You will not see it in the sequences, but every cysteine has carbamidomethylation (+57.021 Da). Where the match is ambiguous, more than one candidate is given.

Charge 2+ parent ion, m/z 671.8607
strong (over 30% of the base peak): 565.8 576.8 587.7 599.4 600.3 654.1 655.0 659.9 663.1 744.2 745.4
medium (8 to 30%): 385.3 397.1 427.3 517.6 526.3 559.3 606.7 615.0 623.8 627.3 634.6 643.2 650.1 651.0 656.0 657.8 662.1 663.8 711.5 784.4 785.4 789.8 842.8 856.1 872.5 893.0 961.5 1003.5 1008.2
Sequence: LVQMSGQPVQQK
Match probability: 0.90
PTMs: none | Formula: C57H99N17O18S | Calculated mass: 1341.7075 Da | Precursor neutral mass: 1341.707 Da | Order not fixed by the main ion series: L1-V2, Q3-S5, G6-Q7, P8-K12
Ion assignments: 663.1 prec-H2O++, 599.4 y5, 744.2 b7, 565.8 y10++, 559.3 b5, 784.4 y7

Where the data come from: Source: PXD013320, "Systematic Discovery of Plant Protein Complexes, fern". The biological material was derived from Ceratopteris richardii. Conditions of this sample: run type: fraction series; material: frond extract; extract: native extract, size exclusion chromatography. The sample was digested using trypsin. MS used: Orbitrap Fusion. Fragment tolerance: 0.5 m/z.